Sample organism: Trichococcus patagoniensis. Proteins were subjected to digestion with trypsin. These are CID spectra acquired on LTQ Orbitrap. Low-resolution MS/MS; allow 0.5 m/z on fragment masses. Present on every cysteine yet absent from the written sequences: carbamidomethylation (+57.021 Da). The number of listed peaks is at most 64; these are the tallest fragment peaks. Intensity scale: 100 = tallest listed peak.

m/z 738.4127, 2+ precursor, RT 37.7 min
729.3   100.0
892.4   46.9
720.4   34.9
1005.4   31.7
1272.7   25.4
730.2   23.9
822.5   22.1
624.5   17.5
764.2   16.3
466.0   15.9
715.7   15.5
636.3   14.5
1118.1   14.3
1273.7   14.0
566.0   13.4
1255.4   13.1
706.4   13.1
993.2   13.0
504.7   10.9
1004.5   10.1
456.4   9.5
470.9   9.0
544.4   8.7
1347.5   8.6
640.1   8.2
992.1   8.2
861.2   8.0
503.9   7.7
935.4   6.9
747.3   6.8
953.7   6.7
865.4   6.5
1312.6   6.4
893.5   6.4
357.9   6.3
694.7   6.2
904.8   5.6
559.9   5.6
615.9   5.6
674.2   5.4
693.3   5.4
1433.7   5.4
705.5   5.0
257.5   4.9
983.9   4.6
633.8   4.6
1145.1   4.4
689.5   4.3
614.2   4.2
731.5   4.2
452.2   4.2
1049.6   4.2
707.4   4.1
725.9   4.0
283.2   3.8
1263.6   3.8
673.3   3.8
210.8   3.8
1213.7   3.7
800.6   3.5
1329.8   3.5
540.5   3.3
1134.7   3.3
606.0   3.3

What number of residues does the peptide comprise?
13 residues long.

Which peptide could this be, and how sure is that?
EVELIKQLGFDGK - 0.99

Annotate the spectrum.
b3 357.9, y4 466.0, b4 470.9, y10++ 559.9, b5-H2O 566.0, y11++ 624.5, y6 636.3, p-H2O++ 729.3, y7-NH3 747.3, y7 764.2, b7-H2O 822.5, y8 892.4, y8 iso1 893.5, b8-H2O 935.4, y9 1005.4, b11-NH3 1255.4, b11 1272.7, b11 iso1 1273.7, b12-NH3 1312.6